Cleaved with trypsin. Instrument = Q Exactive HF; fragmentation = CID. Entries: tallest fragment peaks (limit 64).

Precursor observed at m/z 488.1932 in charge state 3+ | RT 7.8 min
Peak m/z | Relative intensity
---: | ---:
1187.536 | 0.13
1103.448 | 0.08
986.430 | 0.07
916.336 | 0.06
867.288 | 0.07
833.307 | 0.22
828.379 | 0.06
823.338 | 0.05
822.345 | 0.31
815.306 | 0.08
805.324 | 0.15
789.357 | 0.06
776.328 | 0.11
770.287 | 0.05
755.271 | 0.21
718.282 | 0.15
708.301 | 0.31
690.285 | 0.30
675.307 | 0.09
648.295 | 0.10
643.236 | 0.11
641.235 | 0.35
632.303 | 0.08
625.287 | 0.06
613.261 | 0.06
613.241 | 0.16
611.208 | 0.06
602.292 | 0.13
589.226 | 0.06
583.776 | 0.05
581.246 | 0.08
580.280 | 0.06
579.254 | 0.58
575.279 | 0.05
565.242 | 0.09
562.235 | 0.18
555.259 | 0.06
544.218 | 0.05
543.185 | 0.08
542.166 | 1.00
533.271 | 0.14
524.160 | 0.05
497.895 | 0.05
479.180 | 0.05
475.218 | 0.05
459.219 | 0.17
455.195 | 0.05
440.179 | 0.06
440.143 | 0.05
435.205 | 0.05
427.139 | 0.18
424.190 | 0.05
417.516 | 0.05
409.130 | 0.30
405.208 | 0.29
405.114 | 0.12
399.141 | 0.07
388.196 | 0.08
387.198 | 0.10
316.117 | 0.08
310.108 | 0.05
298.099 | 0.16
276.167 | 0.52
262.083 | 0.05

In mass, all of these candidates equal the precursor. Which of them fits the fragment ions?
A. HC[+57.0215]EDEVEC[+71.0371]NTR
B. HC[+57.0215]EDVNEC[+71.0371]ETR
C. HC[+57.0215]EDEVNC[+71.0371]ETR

The answer is HC[+57.0215]EDVNEC[+71.0371]ETR, option B.

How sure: 0.90
Fragment annotation:
mz,ion
276.17,y2
298.10,b2
387.20,y3-H2O
399.14,a3
405.21,y3
409.13,b3-H2O
427.14,b3
524.16,b4-H2O
542.17,b4
562.24,y4-NH3
579.25,y4
613.24,a5
641.24,b5
690.29,y5-H2O
708.30,y5
755.27,b6
805.32,y6-NH3
822.35,y6
867.29,b7-NH3